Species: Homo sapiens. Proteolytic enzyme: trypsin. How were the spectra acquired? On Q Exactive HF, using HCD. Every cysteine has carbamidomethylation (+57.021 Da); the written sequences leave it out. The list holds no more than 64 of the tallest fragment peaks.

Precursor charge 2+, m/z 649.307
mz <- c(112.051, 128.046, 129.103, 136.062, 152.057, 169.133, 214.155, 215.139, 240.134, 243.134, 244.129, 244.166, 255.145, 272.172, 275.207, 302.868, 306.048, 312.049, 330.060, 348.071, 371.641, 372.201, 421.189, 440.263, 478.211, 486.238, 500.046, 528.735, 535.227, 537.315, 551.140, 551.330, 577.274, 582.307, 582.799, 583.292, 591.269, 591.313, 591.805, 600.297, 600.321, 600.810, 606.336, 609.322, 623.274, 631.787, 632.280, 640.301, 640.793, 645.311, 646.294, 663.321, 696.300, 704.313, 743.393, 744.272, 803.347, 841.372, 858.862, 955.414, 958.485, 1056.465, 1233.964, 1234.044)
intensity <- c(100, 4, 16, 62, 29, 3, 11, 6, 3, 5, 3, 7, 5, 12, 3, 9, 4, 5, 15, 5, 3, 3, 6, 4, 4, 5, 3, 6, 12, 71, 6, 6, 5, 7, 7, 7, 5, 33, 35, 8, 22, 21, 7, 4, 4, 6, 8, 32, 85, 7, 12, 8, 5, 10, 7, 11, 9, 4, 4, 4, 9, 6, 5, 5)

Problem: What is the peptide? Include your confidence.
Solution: QLTNHS[+79.9663]PPAPR
Conf.: 0.99

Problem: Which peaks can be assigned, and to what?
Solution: 640.793 is precursor-NH3^2, 537.315 is y5, 640.301 is precursor-H2O^2, 600.321 is precursor-H3PO4^2, 272.172 is y2, 214.155 is a2, 744.272 is b6-NH3, 704.313 is y6, 958.485 is y9-H3PO4, 663.321 is b6-H3PO4, 606.336 is y6-H3PO4, 743.393 is y7-H3PO4, 1056.465 is y9, 528.735 is y9^2, 421.189 is y7^2, 577.274 is b5-NH3, 255.145 is y2-NH3, 478.211 is b8^2, 440.263 is y4, 841.372 is y7, 372.201 is y7-H3PO4^2

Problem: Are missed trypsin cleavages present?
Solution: No missed cleavages.

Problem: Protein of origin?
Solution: Regulating synaptic membrane exocytosis protein 1 (RIMS1, Q86UR5), residues 443 to 453.

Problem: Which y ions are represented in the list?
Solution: y2, y4, y5, y6, y7 and y9.

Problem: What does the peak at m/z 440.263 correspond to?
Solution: Peak at m/z 440.263, assigned y4: the last 4 residues (PAPR), charge 1+.